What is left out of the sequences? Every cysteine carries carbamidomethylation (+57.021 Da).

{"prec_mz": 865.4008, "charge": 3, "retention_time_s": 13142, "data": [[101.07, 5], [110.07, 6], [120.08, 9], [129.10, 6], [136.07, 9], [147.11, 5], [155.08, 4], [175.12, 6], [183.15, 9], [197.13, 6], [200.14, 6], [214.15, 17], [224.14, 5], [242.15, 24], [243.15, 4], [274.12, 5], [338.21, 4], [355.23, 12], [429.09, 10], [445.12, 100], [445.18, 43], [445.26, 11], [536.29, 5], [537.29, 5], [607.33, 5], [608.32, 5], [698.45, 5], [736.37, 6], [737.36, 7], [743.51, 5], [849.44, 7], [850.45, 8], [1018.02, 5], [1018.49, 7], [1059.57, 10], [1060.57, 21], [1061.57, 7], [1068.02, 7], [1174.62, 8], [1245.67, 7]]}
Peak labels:
175.12: y1 +R
274.12: y2 +V
429.09: y9(2+)
200.14: b3 +AAG
1018.02: y29-H2O(2+)
183.15: b3-NH3
Plausible peptides:
1. AAGGGGGGGGGGGGGGGGGGVGGGGAGGGAGGGRSPVR: 60%

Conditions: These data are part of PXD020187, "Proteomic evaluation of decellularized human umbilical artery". Taxonomy: Homo sapiens. Conditions of this sample: material: umbilical artery; treatment: decellularized (CHAPS then SDS detergent). The protein sample was treated with trypsin for digestion. MS2 spectra: HCD, acquired on LTQ. Fragments were measured at unit resolution, so match them within 0.5 m/z.